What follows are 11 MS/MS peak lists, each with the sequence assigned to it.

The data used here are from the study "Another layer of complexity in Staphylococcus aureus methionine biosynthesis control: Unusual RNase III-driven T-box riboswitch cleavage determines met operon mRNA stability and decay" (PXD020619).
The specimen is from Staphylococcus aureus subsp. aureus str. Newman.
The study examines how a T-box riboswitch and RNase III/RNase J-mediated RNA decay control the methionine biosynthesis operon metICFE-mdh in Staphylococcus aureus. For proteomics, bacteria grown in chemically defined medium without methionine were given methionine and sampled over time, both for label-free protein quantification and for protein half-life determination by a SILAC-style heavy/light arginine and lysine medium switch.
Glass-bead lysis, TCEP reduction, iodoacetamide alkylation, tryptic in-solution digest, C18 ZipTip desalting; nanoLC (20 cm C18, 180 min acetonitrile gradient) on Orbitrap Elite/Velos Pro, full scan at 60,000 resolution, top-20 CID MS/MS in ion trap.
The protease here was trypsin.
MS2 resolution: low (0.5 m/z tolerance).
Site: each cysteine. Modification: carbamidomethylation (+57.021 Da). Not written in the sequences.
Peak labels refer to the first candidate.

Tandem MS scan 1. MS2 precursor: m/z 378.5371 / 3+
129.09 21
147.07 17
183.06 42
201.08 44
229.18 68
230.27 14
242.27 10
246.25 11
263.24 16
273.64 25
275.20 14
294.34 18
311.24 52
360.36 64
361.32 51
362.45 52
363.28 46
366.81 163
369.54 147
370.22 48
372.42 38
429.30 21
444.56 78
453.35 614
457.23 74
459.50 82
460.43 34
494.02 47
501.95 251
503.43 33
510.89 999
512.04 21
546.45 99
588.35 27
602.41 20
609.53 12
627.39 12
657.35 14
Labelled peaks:
459.50	y4
546.45	y5
453.35	y8^2
510.89	y9^2
229.18	b2
457.23	b4
588.35	b5
501.95	y9-H2O^2
429.30	a4
460.43	y4 isotope
Interpretation: LDNNMSALKK [firm]
Precursor mass error: -1.4 ppm
Bonds covered: 5 of 9
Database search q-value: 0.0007

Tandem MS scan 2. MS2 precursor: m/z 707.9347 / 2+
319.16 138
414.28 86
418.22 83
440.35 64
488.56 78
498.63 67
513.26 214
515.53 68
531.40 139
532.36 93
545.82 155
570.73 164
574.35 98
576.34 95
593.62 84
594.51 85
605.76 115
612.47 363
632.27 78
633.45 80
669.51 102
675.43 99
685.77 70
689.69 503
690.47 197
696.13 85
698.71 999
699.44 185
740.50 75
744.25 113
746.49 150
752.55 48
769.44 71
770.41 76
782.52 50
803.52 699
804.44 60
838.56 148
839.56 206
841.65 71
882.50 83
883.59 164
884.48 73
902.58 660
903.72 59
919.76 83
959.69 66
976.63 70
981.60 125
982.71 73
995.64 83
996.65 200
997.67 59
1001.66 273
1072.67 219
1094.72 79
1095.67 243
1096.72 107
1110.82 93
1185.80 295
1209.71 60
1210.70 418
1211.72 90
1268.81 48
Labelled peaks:
574.35	y6
675.43	y7
746.49	y8
803.52	y9
902.58	y10
1001.66	y11
1072.67	y12
1185.80	y13
593.62	y13^2
414.28	b4
513.26	b5
612.47	b6
669.51	b7
740.50	b8
841.65	b9
1110.82	b12
1268.81	b14
594.51	b6-H2O
698.71	p-H2O^2
804.44	y9 isotope
903.72	y10 isotope
Interpretation: TKLAVVGATGLVGTK [firm]
Precursor mass error: -0.5 ppm
Bonds covered: 10 of 14
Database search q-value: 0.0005

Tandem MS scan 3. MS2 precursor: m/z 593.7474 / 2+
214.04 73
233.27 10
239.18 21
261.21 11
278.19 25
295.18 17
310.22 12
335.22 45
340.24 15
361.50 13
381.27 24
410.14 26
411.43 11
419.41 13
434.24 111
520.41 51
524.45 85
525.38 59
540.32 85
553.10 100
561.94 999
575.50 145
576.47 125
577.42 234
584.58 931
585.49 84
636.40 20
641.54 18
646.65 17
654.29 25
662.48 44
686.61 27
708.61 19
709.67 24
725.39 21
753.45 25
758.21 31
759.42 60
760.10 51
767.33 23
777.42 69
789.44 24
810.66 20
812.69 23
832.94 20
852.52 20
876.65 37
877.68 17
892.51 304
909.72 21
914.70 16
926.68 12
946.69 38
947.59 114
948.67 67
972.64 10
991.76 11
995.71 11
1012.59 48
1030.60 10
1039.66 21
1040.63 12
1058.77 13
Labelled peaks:
335.22	y2
434.24	y3
662.48	y5
777.42	y6
892.51	y7
1039.66	y8
520.41	y8^2
410.14	b3
654.29	b5
753.45	b6
852.52	b7
1012.59	b8
759.42	y6-H2O
278.19	b2-NH3
725.39	a6
584.58	p-H2O^2
1040.63	y8 isotope
Interpretation: FM[Oxidation]DDEVVCR [firm]
Precursor mass error: +0.7 ppm
Bonds covered: 8 of 8
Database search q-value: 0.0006

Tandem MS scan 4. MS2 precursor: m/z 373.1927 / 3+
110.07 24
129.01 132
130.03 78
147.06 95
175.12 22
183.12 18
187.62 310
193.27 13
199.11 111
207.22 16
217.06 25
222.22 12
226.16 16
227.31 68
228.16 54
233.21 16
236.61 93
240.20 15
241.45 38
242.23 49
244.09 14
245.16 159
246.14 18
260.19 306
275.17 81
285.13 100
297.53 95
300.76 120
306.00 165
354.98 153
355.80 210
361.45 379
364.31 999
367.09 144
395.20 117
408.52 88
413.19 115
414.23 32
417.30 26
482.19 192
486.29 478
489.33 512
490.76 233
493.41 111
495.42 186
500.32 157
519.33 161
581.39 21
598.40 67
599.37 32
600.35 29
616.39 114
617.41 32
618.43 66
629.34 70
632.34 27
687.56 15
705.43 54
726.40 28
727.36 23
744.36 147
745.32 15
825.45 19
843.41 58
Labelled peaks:
147.06	y1
275.17	y2
187.62	y3^2
489.33	y4
245.16	y4^2
618.43	y5
705.43	y6
417.30	y7^2
490.76	y8^2
285.13	b2
413.19	b3
500.32	b4
629.34	b5
744.36	b6
843.41	b7
486.29	b8^2
300.76	y5-H2O^2
395.20	b3-H2O
726.40	b6-H2O
414.23	b3 isotope
745.32	b6 isotope
Interpretation: HFQSEDVKK [firm]
Precursor mass error: -0.1 ppm
Bonds covered: 8 of 8
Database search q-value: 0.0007

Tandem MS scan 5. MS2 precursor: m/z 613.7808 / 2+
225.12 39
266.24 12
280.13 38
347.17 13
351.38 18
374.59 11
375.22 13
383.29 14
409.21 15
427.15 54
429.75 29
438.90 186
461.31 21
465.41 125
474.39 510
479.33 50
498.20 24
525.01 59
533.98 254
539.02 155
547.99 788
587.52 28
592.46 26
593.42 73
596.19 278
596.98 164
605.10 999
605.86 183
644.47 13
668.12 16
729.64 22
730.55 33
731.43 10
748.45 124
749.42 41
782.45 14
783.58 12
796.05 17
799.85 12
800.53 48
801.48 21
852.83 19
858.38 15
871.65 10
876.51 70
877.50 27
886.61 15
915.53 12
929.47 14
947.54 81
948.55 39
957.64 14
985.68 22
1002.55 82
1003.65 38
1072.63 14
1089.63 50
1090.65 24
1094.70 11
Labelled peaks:
280.13	y2
479.33	y4
800.53	y7
1002.55	y9
1089.63	y10
225.12	b2
427.15	b4
498.20	b5
748.45	b7
876.51	b8
438.90	b8^2
947.54	b9
474.39	b9^2
547.99	b10^2
461.31	y4-H2O
985.68	y9-NH3
593.42	b6-H2O
730.55	b7-H2O
465.41	b9-H2O^2
539.02	b10-H2O^2
605.10	p-H2O^2
731.43	b7-H2O isotope
749.42	b7 isotope
801.48	y7 isotope
877.50	b8 isotope
948.55	b9 isotope
1003.65	y9 isotope
1090.65	y10 isotope
Interpretation: HSSDALHQAFN [firm]
Precursor mass error: -0.4 ppm
Bonds covered: 8 of 10
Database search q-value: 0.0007

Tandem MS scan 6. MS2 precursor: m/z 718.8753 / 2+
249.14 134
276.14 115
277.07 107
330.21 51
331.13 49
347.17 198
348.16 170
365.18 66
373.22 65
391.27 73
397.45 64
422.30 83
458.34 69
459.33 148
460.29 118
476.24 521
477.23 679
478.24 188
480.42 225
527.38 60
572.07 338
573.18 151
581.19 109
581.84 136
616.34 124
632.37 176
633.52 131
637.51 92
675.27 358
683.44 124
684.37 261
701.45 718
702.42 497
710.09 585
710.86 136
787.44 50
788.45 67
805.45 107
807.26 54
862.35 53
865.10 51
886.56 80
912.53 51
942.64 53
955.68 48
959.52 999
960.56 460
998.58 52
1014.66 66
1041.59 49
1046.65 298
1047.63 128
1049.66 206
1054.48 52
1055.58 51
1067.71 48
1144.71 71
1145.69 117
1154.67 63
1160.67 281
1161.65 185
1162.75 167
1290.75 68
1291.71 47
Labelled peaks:
422.30	y3
632.37	y5
959.52	y8
480.42	y8^2
1046.65	y9
1160.67	y10
637.51	y11^2
391.27	b3
478.24	b4
805.45	b7
1290.75	b11
942.64	y8-NH3
572.07	y10-H2O^2
373.22	b3-H2O
787.44	b7-H2O
788.45	b7-NH3
998.58	b9-NH3
1144.71	b10-H2O
249.14	a2
710.09	p-H2O^2
960.56	y8 isotope
1047.63	y9 isotope
1161.65	y10 isotope
1291.71	b11 isotope
Interpretation: YLNSPETPIFQK [firm]
Precursor mass error: +0.9 ppm
Bonds covered: 7 of 11
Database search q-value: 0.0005

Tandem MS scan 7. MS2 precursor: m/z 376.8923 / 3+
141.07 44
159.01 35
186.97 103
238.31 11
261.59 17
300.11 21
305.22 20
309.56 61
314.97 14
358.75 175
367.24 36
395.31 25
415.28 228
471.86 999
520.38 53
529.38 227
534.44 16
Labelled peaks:
358.75	y6^2
415.28	y7^2
471.86	y8^2
529.38	y9^2
186.97	b2
300.11	b3
520.38	y9-H2O^2
395.31	b4-H2O
159.01	a2
Interpretation: ADLLNVLKDK [good]
Precursor mass error: +0.0 ppm
Bonds covered: 4 of 9
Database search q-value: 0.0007

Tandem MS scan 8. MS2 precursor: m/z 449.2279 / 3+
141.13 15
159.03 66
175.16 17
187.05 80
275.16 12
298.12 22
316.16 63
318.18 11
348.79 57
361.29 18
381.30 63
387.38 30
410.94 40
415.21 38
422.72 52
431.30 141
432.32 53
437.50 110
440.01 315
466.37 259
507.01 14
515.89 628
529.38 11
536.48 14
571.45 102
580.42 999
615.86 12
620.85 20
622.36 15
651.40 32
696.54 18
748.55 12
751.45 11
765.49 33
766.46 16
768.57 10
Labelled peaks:
431.30	y3
466.37	y8^2
515.89	y9^2
580.42	y10^2
410.94	y11^3
187.05	b2
316.16	b3
415.21	b4
571.45	y10-H2O^2
298.12	b3-H2O
159.03	a2
432.32	y3 isotope
Interpretation: DAEVNAEADKKR [firm]
Precursor mass error: -1.1 ppm
Bonds covered: 5 of 11
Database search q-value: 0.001

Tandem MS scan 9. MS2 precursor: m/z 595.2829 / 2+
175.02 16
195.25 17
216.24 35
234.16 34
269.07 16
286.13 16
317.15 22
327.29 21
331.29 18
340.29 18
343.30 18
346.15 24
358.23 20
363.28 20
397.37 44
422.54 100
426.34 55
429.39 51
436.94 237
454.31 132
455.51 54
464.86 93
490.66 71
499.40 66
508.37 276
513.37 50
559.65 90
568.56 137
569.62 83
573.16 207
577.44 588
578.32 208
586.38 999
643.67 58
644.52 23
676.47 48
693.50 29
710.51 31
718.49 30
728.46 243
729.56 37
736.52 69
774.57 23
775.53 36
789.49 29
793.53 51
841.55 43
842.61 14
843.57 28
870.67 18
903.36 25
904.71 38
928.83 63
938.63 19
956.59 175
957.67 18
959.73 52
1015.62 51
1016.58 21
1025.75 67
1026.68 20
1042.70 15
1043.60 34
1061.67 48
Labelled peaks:
397.37	y3
454.31	y4
728.46	y6
841.55	y7
464.86	y8^2
508.37	y9^2
736.52	b7
793.53	b8
956.59	b9
1043.60	b10
216.24	y2-H2O
710.51	y6-H2O
331.29	b4-H2O
718.49	b7-H2O
775.53	b8-H2O
586.38	p-H2O^2
729.56	y6 isotope
842.61	y7 isotope
957.67	b9 isotope
Interpretation: SSSSLHHGYSK [firm]
Precursor mass error: -0.9 ppm
Bonds covered: 8 of 10
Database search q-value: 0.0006

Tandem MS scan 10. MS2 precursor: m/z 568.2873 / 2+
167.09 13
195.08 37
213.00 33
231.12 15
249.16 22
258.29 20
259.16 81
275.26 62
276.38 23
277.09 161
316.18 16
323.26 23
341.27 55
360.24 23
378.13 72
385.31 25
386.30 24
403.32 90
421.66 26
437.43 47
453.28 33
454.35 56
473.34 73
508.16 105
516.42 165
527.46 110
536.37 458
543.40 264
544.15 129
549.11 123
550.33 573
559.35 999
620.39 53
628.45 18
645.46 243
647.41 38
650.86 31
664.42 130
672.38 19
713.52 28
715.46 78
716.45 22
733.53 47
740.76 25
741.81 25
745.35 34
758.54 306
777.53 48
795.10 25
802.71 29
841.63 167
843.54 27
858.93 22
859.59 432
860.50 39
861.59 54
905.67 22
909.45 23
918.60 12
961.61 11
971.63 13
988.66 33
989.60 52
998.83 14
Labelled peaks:
275.26	y3
403.32	y4
516.42	y5
645.46	y6
323.26	y6^2
758.54	y7
859.59	y8
988.66	y9
277.09	b2
378.13	b3
620.39	b5
733.53	b6
861.59	b7
918.60	b8
989.60	b9
258.29	y3-NH3
385.31	y4-H2O
628.45	y6-NH3
841.63	y8-H2O
259.16	b2-H2O
360.24	b3-H2O
473.34	b4-H2O
715.46	b6-H2O
843.54	b7-H2O
249.16	a2
559.35	p-H2O^2
716.45	b6-H2O isotope
860.50	y8 isotope
Interpretation: M[Oxidation]ETLELQGAK [firm]
Precursor mass error: +0.9 ppm
Bonds covered: 9 of 9
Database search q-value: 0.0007

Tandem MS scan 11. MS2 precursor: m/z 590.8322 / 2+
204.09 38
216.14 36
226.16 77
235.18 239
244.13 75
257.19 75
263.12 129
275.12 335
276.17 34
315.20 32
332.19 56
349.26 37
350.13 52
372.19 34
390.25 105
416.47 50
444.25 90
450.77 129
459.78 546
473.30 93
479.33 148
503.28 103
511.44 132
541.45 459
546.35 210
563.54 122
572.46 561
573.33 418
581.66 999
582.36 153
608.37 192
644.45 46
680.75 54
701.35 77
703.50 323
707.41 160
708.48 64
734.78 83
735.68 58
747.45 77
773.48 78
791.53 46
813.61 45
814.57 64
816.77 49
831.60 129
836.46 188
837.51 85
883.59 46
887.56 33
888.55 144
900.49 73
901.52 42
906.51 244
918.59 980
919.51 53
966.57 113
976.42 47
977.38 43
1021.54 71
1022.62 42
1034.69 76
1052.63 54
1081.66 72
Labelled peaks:
275.12	y2
390.25	y3
503.28	y4
703.50	y6
831.60	y7
416.47	y7^2
918.59	y8
459.78	y8^2
1081.66	y9
541.45	y9^2
263.12	b2
350.13	b3
791.53	b7
906.51	b8
1034.69	b9
257.19	y2-H2O
372.19	y3-H2O
813.61	y7-H2O
814.57	y7-NH3
900.49	y8-H2O
450.77	y8-H2O^2
332.19	b3-H2O
773.48	b7-H2O
888.55	b8-H2O
235.18	a2
581.66	p-H2O^2
919.51	y8 isotope
Interpretation: VYSQISIDKK [firm]
Precursor mass error: -0.1 ppm
Bonds covered: 8 of 9
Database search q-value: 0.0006